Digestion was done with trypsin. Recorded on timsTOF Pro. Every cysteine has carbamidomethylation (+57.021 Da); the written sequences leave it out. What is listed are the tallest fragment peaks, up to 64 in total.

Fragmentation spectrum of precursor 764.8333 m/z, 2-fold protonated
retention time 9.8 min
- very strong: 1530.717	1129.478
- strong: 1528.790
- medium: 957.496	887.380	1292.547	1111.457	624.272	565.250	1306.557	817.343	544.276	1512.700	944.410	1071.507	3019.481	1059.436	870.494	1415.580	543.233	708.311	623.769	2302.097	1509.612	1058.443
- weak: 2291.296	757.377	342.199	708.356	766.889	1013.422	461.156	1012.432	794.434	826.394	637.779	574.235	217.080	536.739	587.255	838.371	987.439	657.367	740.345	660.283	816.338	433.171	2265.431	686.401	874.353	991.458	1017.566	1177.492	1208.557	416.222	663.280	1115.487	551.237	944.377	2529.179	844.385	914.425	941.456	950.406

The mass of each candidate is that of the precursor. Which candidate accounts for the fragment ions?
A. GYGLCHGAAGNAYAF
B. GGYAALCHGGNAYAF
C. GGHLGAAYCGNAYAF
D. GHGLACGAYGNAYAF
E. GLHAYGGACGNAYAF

Best fit: A

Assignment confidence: 0.99
Fragment matches:
m/z 551.24: b(5)
m/z 816.34: b(8)
m/z 887.38: b(9)
m/z 944.41: b(10)
m/z 1058.44: b(11)
m/z 1129.48: b(12)
m/z 565.25: b(12)++
m/z 1292.55: b(13)
m/z 1111.46: b(12)-H2O
m/z 637.78: b(13)-H2O++